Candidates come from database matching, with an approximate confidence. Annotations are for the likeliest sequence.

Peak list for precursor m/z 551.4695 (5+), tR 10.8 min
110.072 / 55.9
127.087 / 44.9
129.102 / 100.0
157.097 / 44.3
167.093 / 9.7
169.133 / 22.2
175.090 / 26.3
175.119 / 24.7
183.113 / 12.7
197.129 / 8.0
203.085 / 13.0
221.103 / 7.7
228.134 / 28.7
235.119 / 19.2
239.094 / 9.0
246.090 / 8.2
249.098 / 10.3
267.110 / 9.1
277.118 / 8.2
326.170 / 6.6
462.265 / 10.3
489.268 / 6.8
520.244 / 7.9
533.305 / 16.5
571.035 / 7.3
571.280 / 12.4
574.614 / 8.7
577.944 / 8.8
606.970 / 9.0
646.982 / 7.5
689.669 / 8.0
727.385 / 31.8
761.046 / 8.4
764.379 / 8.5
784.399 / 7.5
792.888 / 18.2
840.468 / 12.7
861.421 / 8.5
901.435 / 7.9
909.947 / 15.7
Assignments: 129.102 is a2, 110.072 is imm(H), 157.097 is b2, 727.385 is y7, 228.134 is b3, 175.090 is int(AM-CO), 175.119 is y1, 169.133 is int(PV-CO), 235.119 is int(HP), 792.888 is y15 2+, 533.305 is y5, 909.947 is y17 2+, 203.085 is int(AM), 840.468 is y8, 462.265 is y4, 249.098 is int(EH-H2O), 267.110 is int(EH), 606.970 is y17 3+, 574.614 is y16 3+, 861.421 is y16 2+, 764.379 is y14 2+, 761.046 is y21 3+, 246.090 is int(MN), 197.129 is int(PV), 901.435 is y17-NH3 2+, 489.268 is y9 2+, 326.170 is int(PVE)
Rank 1: GVAMNPVEHPHGGGNH[Carbamidomethyl]QHIGHASTVR (low); or GVAMNPVEHPHGGGNHQH[Carbamidomethyl]IGHASTVR (very low)

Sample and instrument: The biological source of the sample is Arabidopsis thaliana. Sample details: material: seedlings, 3 days old; strain: Col-0; genotype: pACTIN2::FLAG-eL18y transgenic; extract: anti-FLAG immunoprecipitate; method: in-gel digest, nanoLC-MS/MS Q Exactive. Proteins were proteolysed with trypsin. How were the ions fragmented? By HCD.